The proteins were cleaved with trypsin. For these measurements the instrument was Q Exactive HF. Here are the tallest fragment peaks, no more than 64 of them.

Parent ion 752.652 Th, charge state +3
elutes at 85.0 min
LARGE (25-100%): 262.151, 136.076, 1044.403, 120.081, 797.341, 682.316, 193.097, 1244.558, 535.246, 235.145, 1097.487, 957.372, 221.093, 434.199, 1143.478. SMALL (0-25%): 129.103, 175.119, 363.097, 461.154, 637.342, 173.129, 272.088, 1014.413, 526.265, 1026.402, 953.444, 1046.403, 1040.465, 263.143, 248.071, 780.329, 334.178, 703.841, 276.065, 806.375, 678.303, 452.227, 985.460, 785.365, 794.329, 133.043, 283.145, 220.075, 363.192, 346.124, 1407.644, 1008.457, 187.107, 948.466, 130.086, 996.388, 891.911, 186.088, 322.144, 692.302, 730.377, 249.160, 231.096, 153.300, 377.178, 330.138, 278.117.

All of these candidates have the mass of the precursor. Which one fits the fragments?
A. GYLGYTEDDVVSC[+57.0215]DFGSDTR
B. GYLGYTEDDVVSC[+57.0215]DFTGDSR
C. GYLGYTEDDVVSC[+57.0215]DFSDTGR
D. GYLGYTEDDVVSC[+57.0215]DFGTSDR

Candidate B: GYLGYTEDDVVSC[+57.0215]DFTGDSR.

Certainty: 99%
Fragment annotation:
- 120.081: imm. F
- 133.043: imm. C(cam)
- 136.076: imm. Y
- 175.119: y1
- 187.107: int. VS
- 193.097: a2
- 220.075: int. SC[+57.0215]-CO
- 221.093: b2
- 231.096: int. TE
- 248.071: int. SC[+57.0215]
- 262.151: y2
- 276.065: int. C[+57.0215]D
- 334.178: b3
- 346.124: int. TED
- 363.097: int. SC[+57.0215]D
- 377.178: y3
- 434.199: y4
- 461.154: int. TEDD
- 535.246: y5
- 682.316: y6
- 780.329: y7-NH3
- 797.341: y7
- 957.372: y8
- 996.388: b9-H2O
- 1014.413: b9
- 1026.402: y9-H2O
- 1044.403: y9
- 1143.478: y10